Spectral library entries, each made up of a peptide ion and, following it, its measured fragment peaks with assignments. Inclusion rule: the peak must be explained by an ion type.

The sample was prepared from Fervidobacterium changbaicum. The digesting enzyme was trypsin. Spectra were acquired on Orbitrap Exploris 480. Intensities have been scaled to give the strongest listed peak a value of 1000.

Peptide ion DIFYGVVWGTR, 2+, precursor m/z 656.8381
	(120.081, 1000) "imm(F)"
	(136.076, 333) "imm(Y)"
	(159.092, 92) "imm(W)"
	(201.123, 768) "a2"
	(229.118, 451) "b2"
	(333.187, 80) "y3"
	(376.187, 121) "b3"
	(519.269, 169) "y4"
	(618.335, 294) "y5"
	(774.429, 690) "y7"
	(937.491, 527) "y8"
	(1084.565, 248) "y9"
Certainty: very high, 99%

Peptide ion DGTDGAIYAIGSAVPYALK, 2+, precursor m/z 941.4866
	(173.055, 61) "b2"
	(244.093, 104) "int. DGA"
	(256.093, 72) "b3-H2O"
	(260.196, 71) "y2"
	(274.103, 71) "b3"
	(331.234, 91) "y3"
	(332.160, 217) "int. PYA"
	(389.131, 50) "b4"
	(445.244, 118) "int. PYAL"
	(499.178, 339) "b6-H2O"
	(517.190, 227) "b6"
	(591.350, 1000) "y5"
	(612.261, 114) "b7-H2O"
	(630.273, 111) "b7"
	(690.422, 83) "y6"
	(761.456, 56) "y7"
	(846.361, 56) "b9-H2O"
	(848.487, 102) "y8"
	(864.376, 73) "b9"
	(905.506, 485) "y9"
	(1018.582, 196) "y10"
	(1089.627, 234) "y11"
	(1252.693, 320) "y12"
	(1365.780, 113) "y13"
Certainty: very high, 99%

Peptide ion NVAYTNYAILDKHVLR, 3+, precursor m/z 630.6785
	(136.076, 375) "imm(Y)"
	(171.113, 101) "int. VA"
	(175.119, 276) "y1"
	(186.124, 1000) "a2"
	(199.181, 220) "int. IL-CO"
	(207.113, 124) "int. AY-CO"
	(214.119, 354) "b2"
	(216.098, 110) "int. TN"
	(227.175, 296) "int. IL"
	(235.109, 94) "int. AY"
	(285.156, 91) "b3"
	(379.160, 107) "int. YTN"
	(524.330, 101) "y4"
	(652.422, 195) "y5"
	(721.902, 102) "y12^2"
	(767.450, 159) "y6"
	(803.438, 86) "y13^2"
	(838.955, 120) "y14^2"
	(880.540, 252) "y7"
	(993.627, 254) "y8"
	(1064.661, 309) "y9"
	(1227.718, 81) "y10"
Certainty: very high, 99%